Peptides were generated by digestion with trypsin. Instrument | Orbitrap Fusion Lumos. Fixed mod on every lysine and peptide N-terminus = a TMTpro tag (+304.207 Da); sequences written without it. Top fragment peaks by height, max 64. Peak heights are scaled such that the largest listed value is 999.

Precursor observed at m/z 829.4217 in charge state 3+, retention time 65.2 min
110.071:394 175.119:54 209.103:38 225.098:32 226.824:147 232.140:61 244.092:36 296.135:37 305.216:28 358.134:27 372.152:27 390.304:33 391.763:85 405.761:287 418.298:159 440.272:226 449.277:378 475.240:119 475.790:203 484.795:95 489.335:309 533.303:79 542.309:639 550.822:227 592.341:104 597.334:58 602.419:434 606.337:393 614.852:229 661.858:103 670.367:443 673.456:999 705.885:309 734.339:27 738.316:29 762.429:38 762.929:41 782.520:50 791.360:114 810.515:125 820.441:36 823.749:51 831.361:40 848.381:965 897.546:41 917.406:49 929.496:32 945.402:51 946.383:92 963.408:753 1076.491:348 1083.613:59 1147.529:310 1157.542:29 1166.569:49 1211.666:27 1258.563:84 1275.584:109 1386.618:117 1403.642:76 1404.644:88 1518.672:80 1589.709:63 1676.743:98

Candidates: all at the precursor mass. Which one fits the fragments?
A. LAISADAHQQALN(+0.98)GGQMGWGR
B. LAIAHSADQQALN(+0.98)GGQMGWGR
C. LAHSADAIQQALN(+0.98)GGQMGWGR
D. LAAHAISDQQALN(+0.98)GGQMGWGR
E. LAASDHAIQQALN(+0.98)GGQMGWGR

Select B (LAIAHSADQQALN(+0.98)GGQMGWGR).

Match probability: 99%
Interpreted peaks: 175.119: y1+, 232.140: y2+, 475.240: y4+, 734.339: y6+, 791.360: y7+, 848.381: y8+, 963.408: y9+, 1076.491: y10+, 1147.529: y11+, 1275.584: y12+, 1403.642: y13+, 1518.672: y14+, 1589.709: y15+, 1676.743: y16+, 418.298: b1+, 489.335: b2+, 602.419: b3+, 673.456: b4+, 810.515: b5+, 405.761: b5++, 897.546: b6+, 449.277: b6++, 484.795: b7++, 1083.613: b8+, 542.309: b8++, 1211.666: b9+, 606.337: b9++, 670.367: b10++, 705.885: b11++, 762.429: b12++, 831.361: y8-NH3+, 946.383: y9-NH3+, 1258.563: y12-NH3+, 1386.618: y13-NH3+, 440.272: b6-H2O++, 475.790: b7-H2O++, 533.303: b8-H2O++, 597.334: b9-H2O++, 661.858: b10-NH3++, 390.304: a1+, 782.520: a5+, 823.749: p-NH3+++, 209.103: int. AH, 225.098: int. HS, 244.092: int. DQ, 296.135: int. AHS, 358.134: int. N(+0.98)GGQ, 372.152: int. DQQ, 110.071: immonium H, 305.216: whole tag, 762.929: b12++ iso1, 1404.644: y13+ iso1